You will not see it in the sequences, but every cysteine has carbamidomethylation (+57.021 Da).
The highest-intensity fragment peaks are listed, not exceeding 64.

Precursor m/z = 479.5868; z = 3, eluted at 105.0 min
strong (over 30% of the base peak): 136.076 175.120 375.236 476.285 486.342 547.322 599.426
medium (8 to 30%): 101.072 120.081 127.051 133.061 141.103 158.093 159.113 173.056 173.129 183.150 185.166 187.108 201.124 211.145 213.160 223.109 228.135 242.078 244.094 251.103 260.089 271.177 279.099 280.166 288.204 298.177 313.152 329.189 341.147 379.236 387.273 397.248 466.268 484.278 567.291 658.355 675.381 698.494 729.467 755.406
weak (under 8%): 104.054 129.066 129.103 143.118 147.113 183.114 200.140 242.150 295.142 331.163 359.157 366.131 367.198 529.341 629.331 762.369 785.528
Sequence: PLSVSYDQATSLR
Estimated confidence: 99%
Modifications: none
Formula: C62H101N17O22
Share of listed intensity explained: 62%
Bond coverage: 10 of 12
Protein: Carbonic anhydrase 2 (CA2, P00918)
Location: 46-58
Taxon: Homo sapiens
Precursor neutral mass: 1435.739 Da
Peak labels:
101.07,Q immonium
136.08,Y immonium
158.09,y1-NH3+
159.11,int SV-CO
173.13,int LS-CO
175.12,y1+
183.11,int LS-H2O
183.15,a2+
187.11,int SV
201.12,int LS
211.15,b2+
223.11,int SY-CO
244.09,int DQ
251.10,int SY
271.18,y2-NH3+
279.10,int YD
280.17,b3-H2O+
288.20,y2+
298.18,b3+
329.19,y6-H2O++
366.13,int SYD
375.24,y3+
379.24,b4-H2O+
397.25,b4+
466.27,b5-H2O+
476.29,y4+
484.28,b5+
547.32,y5+
629.33,b6-H2O+
658.36,y6-NH3+
675.38,y6+
762.37,b7+

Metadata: The analysed material came from Homo sapiens. Sample conditions: material: colorectal tissue, microdissected cells (FFPE); clinical group: cancer. Digestion was done with trypsin. MS/MS fragmentation: HCD.